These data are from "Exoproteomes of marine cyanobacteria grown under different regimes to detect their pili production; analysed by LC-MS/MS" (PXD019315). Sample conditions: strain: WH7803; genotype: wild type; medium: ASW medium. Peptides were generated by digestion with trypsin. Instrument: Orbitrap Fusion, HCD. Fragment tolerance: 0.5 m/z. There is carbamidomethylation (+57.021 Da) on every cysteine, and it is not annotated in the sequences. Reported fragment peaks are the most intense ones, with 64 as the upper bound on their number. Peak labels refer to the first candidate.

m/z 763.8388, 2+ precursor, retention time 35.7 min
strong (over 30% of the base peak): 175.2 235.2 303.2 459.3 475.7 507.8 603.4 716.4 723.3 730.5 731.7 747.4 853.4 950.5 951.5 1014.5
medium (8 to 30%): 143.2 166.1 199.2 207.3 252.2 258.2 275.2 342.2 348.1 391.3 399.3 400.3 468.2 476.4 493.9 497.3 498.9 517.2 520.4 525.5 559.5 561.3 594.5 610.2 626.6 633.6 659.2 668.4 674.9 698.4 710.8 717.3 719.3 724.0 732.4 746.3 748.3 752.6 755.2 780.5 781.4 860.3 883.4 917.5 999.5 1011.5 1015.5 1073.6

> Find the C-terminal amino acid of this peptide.
Arginine, i.e. R.

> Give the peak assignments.
175.2 y1; 391.3 y3; 520.4 y4; 780.5 y6; 917.5 y7; 459.3 y7^2+; 1014.5 y8; 507.8 y8^2+; 342.2 b3; 399.3 b4; 610.2 b6; 747.4 b7; 860.3 b8; 755.2 prec-H2O^2+; 748.3 b7 13C; 781.4 y6 13C; 1015.5 y8 13C

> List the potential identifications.
1) [-17.0265]-QVMGNPHIM[+15.9949]ESER | 99%

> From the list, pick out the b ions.
b3, b4, b6, b7 and b8.